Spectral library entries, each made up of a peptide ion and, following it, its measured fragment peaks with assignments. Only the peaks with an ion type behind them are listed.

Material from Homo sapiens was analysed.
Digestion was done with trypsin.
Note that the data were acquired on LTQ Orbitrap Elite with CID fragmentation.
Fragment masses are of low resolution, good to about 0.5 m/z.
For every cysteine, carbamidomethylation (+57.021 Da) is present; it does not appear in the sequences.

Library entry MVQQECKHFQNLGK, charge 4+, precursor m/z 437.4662
203.10 84 a2
231.03 29 b2
506.30 424 y12^3
539.45 999 y13^3
559.13 27 y5
566.42 38 y9^2
630.71 20 y10^2
695.07 41 y11^2
Probability: 99%